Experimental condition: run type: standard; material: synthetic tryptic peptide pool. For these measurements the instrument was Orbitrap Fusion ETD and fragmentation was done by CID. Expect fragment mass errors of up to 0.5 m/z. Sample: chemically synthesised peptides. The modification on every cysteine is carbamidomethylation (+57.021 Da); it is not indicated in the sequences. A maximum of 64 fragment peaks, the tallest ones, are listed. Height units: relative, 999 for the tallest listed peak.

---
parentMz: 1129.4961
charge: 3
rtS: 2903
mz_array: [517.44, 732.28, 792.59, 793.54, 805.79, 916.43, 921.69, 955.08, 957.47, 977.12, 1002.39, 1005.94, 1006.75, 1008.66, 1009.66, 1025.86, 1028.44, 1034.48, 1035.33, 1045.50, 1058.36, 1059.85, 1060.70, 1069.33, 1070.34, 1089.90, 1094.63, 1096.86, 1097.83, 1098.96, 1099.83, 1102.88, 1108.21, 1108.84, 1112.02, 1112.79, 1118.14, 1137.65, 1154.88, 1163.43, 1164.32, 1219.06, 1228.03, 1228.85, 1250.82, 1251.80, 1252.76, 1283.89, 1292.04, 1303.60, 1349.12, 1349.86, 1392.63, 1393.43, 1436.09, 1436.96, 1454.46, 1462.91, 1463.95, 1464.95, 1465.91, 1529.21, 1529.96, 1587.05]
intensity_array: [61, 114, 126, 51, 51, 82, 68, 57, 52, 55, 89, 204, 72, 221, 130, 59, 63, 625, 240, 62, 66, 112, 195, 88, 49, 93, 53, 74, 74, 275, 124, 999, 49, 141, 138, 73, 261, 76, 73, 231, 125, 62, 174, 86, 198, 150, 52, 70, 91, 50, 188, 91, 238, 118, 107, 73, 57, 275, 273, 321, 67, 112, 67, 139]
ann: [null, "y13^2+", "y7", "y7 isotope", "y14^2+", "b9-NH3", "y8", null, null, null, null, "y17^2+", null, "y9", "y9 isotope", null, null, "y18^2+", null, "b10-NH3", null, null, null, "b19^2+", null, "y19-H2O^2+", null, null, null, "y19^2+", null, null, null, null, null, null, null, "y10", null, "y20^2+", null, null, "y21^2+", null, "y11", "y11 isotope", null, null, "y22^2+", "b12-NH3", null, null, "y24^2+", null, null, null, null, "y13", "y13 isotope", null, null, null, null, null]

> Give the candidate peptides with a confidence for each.
QSDEGSSNQEEEGPRM[Oxidation]FPDLESEFQAAISR (high)